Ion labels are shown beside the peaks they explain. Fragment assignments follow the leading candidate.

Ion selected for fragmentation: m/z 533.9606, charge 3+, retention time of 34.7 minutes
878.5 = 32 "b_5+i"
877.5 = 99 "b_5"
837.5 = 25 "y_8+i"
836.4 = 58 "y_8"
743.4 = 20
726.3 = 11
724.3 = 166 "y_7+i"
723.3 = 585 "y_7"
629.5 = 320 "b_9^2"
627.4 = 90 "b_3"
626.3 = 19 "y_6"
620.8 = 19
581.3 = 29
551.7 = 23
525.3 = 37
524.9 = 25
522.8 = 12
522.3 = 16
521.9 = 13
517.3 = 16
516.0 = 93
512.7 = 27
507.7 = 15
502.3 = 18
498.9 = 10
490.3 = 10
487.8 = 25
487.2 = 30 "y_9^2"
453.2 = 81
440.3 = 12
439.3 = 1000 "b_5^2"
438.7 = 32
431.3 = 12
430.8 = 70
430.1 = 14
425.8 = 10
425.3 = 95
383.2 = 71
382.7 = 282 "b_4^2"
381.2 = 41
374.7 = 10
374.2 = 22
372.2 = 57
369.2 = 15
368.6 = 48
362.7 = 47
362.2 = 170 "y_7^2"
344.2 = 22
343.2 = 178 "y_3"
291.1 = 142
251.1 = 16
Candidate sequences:
  (tmtpro)-ANHHLPPADPAR: near certain
Modified residues: a TMTpro tag on the N-terminus | Chemical formula: C64[13C]7H111N21[15N]2O19 | Calculated mass: 1598.8602 Da | Mass error: -0.2 ppm | Explained intensity: 71% | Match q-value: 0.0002 | Organism: Streptomyces formicae

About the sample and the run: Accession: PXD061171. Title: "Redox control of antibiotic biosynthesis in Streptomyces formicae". Material from Streptomyces formicae was analysed. Sample details: material: whole-cell biomass; medium: SFM agar; time: 5 days growth. Protease for the digest: trypsin. The instrument in this experiment was Orbitrap Eclipse; ions were fragmented by CID. Fragment tolerance: 0.5 m/z.